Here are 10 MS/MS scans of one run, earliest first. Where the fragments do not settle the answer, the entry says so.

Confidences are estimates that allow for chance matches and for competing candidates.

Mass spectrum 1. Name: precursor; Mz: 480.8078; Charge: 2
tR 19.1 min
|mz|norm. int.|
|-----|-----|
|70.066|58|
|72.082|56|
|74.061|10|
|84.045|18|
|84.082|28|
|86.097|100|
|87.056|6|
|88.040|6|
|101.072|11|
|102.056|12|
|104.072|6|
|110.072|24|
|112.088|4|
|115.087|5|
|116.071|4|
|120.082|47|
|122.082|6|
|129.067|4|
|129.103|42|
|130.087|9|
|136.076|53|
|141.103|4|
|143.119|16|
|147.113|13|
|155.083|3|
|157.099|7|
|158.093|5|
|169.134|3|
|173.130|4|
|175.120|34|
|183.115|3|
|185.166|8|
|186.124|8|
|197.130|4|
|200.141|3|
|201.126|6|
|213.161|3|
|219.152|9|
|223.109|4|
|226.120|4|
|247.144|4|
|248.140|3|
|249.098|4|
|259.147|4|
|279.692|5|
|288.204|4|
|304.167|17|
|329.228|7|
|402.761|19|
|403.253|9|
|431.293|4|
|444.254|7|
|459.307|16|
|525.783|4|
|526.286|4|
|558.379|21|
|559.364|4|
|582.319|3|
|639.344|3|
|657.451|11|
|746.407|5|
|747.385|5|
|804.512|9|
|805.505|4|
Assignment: GVFVVAAK[+14.0157]R [probable]
PTMs: methylation on K8
Explained peaks: Imm-V (72.08) | Imm-R-NH3 (112.09) | Imm-F (120.08) | a2+ (129.10) | b2+ (157.10) | y1-NH3+ (158.09) | y1+ (175.12) | y5++ (279.69) | b3+ (304.17) | y6++ (329.23) | y7++ (402.76) | y4+ (459.31) | y5+ (558.38) | y6+ (657.45) | y7+ (804.51)

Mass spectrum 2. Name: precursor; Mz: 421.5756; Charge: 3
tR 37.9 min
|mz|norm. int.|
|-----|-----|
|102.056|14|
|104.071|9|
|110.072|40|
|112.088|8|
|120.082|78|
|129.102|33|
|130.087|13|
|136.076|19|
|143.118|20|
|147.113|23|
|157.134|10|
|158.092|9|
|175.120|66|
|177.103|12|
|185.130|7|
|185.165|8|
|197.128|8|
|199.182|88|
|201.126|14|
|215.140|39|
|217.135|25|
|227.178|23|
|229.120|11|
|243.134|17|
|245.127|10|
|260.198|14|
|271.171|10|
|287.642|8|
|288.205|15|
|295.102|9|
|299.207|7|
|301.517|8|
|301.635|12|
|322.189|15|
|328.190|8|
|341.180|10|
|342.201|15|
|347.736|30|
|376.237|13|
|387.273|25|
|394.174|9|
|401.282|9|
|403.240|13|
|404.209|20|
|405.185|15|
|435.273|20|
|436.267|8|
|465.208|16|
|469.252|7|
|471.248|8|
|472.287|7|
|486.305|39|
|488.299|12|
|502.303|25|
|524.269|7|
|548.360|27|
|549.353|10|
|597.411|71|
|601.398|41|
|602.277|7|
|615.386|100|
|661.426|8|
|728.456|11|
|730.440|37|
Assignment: [+27.9949]-EHVAHLLFLR [uncertain]
Explained peaks: Imm-E (102.06) | Imm-H (110.07) | Imm-R-NH3 (112.09) | Imm-F (120.08) | y1-NH3+ (158.09) | y1+ (175.12) | y2+ (288.21) | b2+ (295.10) | b5++ (301.64) | internal AHL (322.19) | b3+ (394.17) | y3+ (435.27) | b4+ (465.21) | y4+ (548.36) | b5+ (602.28)

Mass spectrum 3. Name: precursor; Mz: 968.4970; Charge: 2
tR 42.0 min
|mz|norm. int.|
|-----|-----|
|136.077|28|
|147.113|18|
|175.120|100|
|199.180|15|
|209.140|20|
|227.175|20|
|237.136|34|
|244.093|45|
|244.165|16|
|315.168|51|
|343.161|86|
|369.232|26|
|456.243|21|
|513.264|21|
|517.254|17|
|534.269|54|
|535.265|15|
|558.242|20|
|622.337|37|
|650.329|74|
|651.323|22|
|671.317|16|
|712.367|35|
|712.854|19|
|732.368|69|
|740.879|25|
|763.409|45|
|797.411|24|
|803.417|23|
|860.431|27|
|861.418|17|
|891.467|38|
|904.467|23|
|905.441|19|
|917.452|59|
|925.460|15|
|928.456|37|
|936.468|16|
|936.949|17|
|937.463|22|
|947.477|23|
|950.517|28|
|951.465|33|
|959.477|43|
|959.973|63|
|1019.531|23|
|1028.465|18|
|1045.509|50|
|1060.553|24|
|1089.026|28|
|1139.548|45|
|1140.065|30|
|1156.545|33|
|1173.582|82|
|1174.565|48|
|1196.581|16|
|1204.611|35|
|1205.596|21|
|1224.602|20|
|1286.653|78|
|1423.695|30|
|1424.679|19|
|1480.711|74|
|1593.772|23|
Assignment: [+27.9949]-TNVLGHLQQGGAPTPFDR [favoured]
Explained peaks: y1+ (175.12) | b2+ (244.09) | a3+ (315.17) | b3+ (343.16) | b4+ (456.24) | b5+ (513.26) | y4+ (534.27) | a6+ (622.34) | b6+ (650.33) | b13++ (651.32) | y13++ (712.37) | y6+ (732.37) | y14++ (740.88) | b7+ (763.41) | y15++ (797.41) | y7+ (803.42) | y8+ (860.43) | b8+ (891.47) | y9+ (917.45) | p-H2O++ (959.48) | p-NH3++ (959.97) | b9+ (1019.53) | y10-NH3+ (1028.47) | y10+ (1045.51) | y11-NH3+ (1156.55) | y11+ (1173.58) | b12+ (1204.61) | y12+ (1286.65) | y13+ (1423.70) | y14+ (1480.71)

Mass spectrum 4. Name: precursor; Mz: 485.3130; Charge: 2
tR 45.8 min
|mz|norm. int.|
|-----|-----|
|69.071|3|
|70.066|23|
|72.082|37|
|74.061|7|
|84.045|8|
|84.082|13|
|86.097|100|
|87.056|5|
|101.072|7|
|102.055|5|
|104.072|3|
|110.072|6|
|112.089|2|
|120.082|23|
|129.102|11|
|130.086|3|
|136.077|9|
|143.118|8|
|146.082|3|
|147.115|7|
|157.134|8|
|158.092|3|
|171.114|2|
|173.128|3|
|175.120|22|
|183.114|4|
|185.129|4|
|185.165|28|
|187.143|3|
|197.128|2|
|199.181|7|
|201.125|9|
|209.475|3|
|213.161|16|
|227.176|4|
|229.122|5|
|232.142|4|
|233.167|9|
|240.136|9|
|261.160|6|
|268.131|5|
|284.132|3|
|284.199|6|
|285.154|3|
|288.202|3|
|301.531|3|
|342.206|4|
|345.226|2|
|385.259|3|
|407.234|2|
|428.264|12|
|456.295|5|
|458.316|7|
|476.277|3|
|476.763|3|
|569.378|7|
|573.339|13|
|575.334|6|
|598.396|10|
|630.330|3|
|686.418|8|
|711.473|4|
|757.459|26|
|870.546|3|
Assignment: VLAIN[+0.9840]ILGR [secure]
PTMs: deamidation on N5
Explained peaks: Imm-V (72.08) | Imm-L/I (86.10) | Imm-R-NH3 (112.09) | internal LG-CO (143.12) | internal LA-CO (157.13) | y1-NH3+ (158.09) | internal LG (171.11) | y1+ (175.12) | internal LA (185.13) | a2+ (185.17) | internal IL-CO (199.18) | internal IN[+0.9840]-CO (201.13) | b2+ (213.16) | internal IL (227.18) | internal IN[+0.9840] (229.12) | y2+ (232.14) | b3+ (284.20) | internal IN[+0.9840]I (342.21) | y3+ (345.23) | y4+ (458.32) | y5+ (573.34) | y6+ (686.42) | y7+ (757.46) | y8+ (870.55)

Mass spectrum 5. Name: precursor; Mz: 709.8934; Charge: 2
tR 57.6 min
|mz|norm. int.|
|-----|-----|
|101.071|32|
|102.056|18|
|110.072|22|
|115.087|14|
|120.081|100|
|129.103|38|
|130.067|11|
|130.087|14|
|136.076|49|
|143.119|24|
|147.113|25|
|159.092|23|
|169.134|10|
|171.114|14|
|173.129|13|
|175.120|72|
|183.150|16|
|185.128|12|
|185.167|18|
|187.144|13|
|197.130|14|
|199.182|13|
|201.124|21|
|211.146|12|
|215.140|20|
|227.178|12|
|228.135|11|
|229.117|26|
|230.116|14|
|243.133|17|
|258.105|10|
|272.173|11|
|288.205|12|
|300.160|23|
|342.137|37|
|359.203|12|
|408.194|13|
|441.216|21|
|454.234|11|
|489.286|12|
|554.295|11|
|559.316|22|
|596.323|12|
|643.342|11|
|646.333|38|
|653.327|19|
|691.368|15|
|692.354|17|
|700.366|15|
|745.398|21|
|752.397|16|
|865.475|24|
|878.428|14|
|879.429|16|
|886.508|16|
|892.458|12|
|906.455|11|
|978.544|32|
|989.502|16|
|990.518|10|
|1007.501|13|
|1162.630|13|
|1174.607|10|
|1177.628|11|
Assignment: [+27.9949]-GAQGVILVYDVTR [probable]
PTMs: formylation on the N-terminus
Explained peaks: Imm-Q (101.07) | Imm-Y (136.08) | y1+ (175.12) | b4+ (342.14) | b5+ (441.22) | b6+ (554.30) | y10-NH3++ (559.32) | y5+ (653.33) | y6+ (752.40) | y7+ (865.48) | y8+ (978.54)

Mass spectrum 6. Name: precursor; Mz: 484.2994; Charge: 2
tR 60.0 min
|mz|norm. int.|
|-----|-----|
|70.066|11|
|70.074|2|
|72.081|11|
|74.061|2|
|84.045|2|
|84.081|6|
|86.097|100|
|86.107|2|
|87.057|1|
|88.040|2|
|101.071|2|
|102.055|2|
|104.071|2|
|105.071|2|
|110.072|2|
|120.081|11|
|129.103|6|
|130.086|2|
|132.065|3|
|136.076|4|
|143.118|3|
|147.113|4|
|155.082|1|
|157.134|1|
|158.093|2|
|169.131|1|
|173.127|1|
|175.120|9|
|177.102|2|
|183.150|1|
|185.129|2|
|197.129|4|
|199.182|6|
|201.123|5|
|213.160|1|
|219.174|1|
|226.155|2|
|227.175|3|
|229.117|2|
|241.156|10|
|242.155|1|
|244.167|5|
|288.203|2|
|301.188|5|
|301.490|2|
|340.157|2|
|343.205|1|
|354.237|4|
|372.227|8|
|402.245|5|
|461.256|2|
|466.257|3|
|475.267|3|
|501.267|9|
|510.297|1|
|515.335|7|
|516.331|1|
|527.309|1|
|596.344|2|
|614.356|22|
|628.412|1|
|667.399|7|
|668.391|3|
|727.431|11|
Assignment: [+27.9949]-VLLLEAGPK [probable]
PTMs: formylation on the N-terminus
Explained peaks: Imm-P (70.07) | Imm-V (72.08) | Imm-E-H2O (84.05) | Imm-K-NH3 (84.08) | Imm-L/I (86.10) | Imm-E (102.06) | y1-H2O+ (129.10) | y1-NH3+ (130.09) | y1+ (147.11) | internal GP (155.08) | internal LL-CO (199.18) | a2+ (213.16) | y2-H2O+ (226.16) | internal LL (227.18) | b2+ (241.16) | y2+ (244.17) | y3+ (301.19) | b3+ (354.24) | y4+ (372.23) | y5+ (501.27) | y6-H2O+ (596.34) | y6+ (614.36) | b6+ (667.40) | y7+ (727.43)

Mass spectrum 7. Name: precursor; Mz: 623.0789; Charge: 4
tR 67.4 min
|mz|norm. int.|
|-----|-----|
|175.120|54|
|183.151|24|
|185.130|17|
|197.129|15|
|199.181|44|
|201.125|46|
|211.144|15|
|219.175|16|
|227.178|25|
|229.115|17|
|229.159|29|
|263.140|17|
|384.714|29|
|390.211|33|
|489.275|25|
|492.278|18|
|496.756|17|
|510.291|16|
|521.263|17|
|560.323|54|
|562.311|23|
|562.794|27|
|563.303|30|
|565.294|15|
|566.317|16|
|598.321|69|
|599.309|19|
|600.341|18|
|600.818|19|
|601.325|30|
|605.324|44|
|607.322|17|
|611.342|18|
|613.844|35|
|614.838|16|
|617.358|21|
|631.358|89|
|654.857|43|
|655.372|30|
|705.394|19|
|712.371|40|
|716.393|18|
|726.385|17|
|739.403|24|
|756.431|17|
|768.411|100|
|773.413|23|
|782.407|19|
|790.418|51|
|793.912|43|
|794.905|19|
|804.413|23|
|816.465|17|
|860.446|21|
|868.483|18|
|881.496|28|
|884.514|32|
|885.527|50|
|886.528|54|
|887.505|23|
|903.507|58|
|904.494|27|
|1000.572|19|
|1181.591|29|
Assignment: SGENFK[+14.0157]LLYDLADQLHAAVGASR [favoured] or SGE[+14.0157]NFKLLYDLADQLHAAVGASR [outside chance]
Explained peaks for the first candidate: y1+ (175.12) | internal LA (185.13) | internal LL-CO (199.18) | internal LL (227.18) | y8++ (384.71) | y4+ (390.21) | y5+ (489.28) | y6+ (560.32) | y11++ (562.79) | y12++ (598.32) | y7+ (631.36) | y13++ (654.86) | y14++ (712.37) | y20+++ (739.40) | y8+ (768.41) | y21+++ (782.41) | b7+ (790.42) | y15++ (793.91) | y9+ (881.50) | b8+ (903.51) | b10+ (1181.59)

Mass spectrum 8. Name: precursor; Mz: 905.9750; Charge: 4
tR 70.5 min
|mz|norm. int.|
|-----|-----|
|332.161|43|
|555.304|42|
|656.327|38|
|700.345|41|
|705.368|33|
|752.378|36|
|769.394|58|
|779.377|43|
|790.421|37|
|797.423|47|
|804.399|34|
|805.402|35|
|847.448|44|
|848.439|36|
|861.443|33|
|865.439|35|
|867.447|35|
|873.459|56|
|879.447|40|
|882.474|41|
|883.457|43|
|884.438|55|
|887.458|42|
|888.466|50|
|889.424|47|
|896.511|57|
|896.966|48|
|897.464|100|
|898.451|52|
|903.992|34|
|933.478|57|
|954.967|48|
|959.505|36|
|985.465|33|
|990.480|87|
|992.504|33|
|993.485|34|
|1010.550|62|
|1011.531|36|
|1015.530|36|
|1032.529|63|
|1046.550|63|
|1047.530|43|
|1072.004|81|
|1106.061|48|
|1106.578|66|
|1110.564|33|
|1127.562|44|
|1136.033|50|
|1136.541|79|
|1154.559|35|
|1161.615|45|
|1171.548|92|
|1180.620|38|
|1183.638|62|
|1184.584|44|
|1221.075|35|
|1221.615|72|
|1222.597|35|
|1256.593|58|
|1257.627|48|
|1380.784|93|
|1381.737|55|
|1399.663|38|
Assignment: LEIGQDLIQVAVAQYADTVRPE[+57.0215]FYFNTHPTK [outside chance] or LEIGQDLIQVAVAQYAD[+57.0215]TVRPEFYFNTHPTK [outside chance] or LEIGQDLIQVAVAQYADTVRPEFYFNTH[+57.0215]PTK [outside chance]
Explained peaks for the first candidate: b6+ (656.33) | b7-NH3+ (752.38) | b7+ (769.39) | b8+ (882.47) | y14++ (897.46) | y15++ (954.97) | y16++ (990.48) | b9+ (1010.55) | y17++ (1072.00) | y18++ (1136.03) | y9-H2O+ (1136.54) | y9+ (1154.56) | y19++ (1171.55) | y20++ (1221.08) | y21++ (1256.59)

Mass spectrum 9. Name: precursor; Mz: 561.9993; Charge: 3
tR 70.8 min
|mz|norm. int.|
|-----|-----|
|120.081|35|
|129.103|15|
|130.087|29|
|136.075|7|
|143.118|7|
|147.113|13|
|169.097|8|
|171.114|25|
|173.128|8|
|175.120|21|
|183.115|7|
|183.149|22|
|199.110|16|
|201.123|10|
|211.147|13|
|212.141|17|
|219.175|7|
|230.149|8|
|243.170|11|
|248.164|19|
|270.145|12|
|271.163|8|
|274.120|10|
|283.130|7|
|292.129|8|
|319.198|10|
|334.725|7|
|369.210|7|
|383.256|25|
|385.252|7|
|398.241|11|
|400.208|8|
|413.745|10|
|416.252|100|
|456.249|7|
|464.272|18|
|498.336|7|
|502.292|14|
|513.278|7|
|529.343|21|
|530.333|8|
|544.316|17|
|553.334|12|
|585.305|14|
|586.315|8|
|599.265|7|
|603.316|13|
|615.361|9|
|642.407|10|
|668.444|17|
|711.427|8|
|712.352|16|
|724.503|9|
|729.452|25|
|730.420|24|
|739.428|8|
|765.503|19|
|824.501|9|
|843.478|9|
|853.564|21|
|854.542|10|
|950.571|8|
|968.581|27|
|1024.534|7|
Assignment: TPIGSFLGS[-18.0106]LSLLPATK [probable]
PTMs: dehydration on S9
Explained peaks: Imm-F (120.08) | y1-H2O+ (129.10) | y1-NH3+ (130.09) | y1+ (147.11) | internal PA (169.10) | a2+ (171.11) | internal LS-CO (173.13) | internal S[-18.0106]L (183.12) | internal PI-CO (183.15) | b2+ (199.11) | internal LS (201.12) | internal PI (211.15) | y2-H2O+ (230.15) | y2+ (248.16) | internal S[-18.0106]LS (270.15) | internal GSF-H2O (274.12) | internal GSF (292.13) | y3+ (319.20) | b4+ (369.21) | y4-H2O+ (398.24) | y4+ (416.25) | b5+ (456.25) | y5+ (529.34) | b6-H2O+ (585.31) | b6+ (603.32) | y6+ (642.41) | y7+ (729.45) | y10-H2O+ (950.57) | y10+ (968.58) | b11-H2O+ (1024.53)

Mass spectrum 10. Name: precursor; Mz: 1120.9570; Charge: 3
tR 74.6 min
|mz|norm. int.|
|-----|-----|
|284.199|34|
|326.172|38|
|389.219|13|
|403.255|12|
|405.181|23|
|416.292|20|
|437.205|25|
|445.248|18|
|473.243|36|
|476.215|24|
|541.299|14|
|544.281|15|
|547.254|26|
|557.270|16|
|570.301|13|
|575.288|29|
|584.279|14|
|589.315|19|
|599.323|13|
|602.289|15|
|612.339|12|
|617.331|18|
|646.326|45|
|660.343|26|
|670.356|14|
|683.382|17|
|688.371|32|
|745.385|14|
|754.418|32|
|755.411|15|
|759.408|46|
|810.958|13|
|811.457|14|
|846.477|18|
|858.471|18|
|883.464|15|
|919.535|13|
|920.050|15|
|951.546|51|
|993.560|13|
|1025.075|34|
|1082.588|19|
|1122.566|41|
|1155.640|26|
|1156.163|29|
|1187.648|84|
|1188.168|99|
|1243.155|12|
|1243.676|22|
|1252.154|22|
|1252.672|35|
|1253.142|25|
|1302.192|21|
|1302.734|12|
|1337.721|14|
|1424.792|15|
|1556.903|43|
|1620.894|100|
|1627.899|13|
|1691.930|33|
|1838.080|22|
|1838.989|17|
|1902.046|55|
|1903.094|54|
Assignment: IVAFADAAVEPIDFPIAPVYAASM[+15.9949]VLK[+14.0157]DVGLK [outside chance] or IVAFADAAVEPIDFPIAPVYAASM[+15.9949]VLKD[+14.0157]VGLK [outside chance]
Explained peaks for the first candidate: b3+ (284.20) | internal VEP (326.17) | internal VAFA (389.22) | internal ASM[+15.9949]V (405.18) | y4+ (416.29) | internal PIDF (473.24) | b6-H2O+ (599.32) | b6+ (617.33) | b7-H2O+ (670.36) | internal PIDFPI (683.38) | b7+ (688.37) | b8+ (759.41) | y15++ (810.96) | y15++ isotope (811.46) | y16++ (846.48) | b9+ (858.47) | y18++ (951.55) | y19++ (1025.08) | y20++ (1082.59) | y22++ (1187.65) | y23-H2O++ (1243.16) | y23-NH3++ (1243.68) | y13+ (1424.79) | y15-CH4SO+ (1556.90) | y15+ (1620.89) | y16+ (1691.93) | y18-CH4SO+ (1838.08) | y18+ (1902.05)

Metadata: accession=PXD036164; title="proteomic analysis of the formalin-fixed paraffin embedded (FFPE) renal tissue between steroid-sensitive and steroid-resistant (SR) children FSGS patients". Sampled organism(s): Homo sapiens. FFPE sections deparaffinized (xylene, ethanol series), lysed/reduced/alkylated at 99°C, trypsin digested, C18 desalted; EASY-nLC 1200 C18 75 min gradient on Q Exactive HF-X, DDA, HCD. Conditions of this sample: material: kidney biopsy, formalin-fixed paraffin-embedded; clinical group: focal segmental glomerulosclerosis (children). Enzyme used for proteolysis: trypsin. Precursors were fragmented using HCD.